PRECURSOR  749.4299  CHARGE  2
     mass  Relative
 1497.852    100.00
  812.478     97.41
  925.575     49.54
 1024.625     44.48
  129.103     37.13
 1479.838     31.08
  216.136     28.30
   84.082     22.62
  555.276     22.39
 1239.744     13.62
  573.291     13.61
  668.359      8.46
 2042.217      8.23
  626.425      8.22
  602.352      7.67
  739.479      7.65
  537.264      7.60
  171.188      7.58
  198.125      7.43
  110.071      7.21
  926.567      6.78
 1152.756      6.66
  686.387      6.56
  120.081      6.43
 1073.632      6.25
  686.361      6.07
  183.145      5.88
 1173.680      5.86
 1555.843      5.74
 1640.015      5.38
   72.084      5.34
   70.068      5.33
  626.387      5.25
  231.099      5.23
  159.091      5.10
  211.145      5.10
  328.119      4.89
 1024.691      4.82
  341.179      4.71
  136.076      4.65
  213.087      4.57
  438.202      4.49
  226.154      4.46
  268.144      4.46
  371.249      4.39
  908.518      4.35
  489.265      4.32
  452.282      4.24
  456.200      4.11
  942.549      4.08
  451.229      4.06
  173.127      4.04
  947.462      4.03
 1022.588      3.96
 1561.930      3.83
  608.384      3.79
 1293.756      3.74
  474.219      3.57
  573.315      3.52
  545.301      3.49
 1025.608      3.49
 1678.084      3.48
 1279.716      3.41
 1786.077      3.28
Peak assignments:
y3+	489.265
y4+	602.352
y6+	812.478
y7+	925.575
y8+	1024.625
y10+	1239.744
b4+	474.219
b5+	573.291
b6+	686.361
b11+	1293.756
y7-NH3+	908.518
b3-H2O+	328.119
b4-H2O+	456.200
b5-H2O+	555.276
b6-H2O+	668.359
a2+	231.099
prec+	1497.852
int SK-H2O	198.125
int LP	211.145
int SK	216.136
imm. P	70.068
imm. K-NH3	84.082
imm. W	159.091
Peptide matches:
  EESKVLPIIQRW	99%
Mass error: +6.8 ppm | Share of listed intensity explained: 63% | Backbone bonds with an ion: 7 of 11 | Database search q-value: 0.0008 | Protein: Histone-lysine N-methyltransferase SETD2 (SETD2, Q9BYW2) | Residues: 1816-1827 | Protein's organism: Homo sapiens | Observed mass: 1496.845 Da

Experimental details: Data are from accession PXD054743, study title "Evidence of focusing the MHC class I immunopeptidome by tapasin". Organism of origin: Homo sapiens. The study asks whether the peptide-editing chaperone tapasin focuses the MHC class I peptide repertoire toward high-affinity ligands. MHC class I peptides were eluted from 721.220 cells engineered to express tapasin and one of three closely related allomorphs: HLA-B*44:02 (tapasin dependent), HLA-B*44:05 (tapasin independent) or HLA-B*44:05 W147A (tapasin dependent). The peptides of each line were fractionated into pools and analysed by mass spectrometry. Conditions of this sample: strain: LCL 721.220; material: B-lymphoblast cell line; genotype: HLA-B*44:02 with tapasin; extract: MHC class I immunoaffinity purified peptides, acid eluted; fraction: 7. Digestion: none; peptides measured without protease treatment. Instrument of acquisition: TripleTOF 5600.